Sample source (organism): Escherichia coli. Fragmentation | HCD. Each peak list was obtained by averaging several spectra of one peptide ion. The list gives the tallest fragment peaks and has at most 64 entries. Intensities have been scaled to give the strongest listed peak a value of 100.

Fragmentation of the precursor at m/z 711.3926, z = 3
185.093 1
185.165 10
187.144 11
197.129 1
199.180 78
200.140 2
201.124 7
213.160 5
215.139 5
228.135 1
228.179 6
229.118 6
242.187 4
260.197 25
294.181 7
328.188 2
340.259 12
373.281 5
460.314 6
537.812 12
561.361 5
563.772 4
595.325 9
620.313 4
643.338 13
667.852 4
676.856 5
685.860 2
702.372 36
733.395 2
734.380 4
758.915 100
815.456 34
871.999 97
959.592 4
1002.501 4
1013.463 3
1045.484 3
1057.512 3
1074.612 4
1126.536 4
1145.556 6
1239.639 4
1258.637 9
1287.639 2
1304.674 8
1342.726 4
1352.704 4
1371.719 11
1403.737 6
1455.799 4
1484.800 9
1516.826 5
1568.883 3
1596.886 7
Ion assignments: y2 at 260.197, y3 at 373.281, y3^2 at 187.144, y4 at 460.314, y5 at 561.361, y8 at 959.592, y9 at 1074.612, y9^2 at 537.812, y10^2 at 595.325, y11 at 1304.674, y12 at 1403.737, y12^2 at 702.372, y13 at 1516.826, y13^2 at 758.915, y14^2 at 815.456, y15^2 at 871.999, y2-H2O at 242.187, y11-NH3 at 1287.639, int LV-CO at 185.165, int LT-H2O at 197.129, int SL at 201.124, int LV at 213.160, int LT at 215.139, int LVD at 328.188, int ILL at 340.259
Top candidate: M(ox)NKILLVDDDRELTSLLK
Estimated confidence: 99%
Mods: oxidation on M1 | Calculated monoisotopic mass: 2131.1559 Da | Species: Escherichia coli | Stretches of unproven order: M1-K3, R11-L13, L17-K18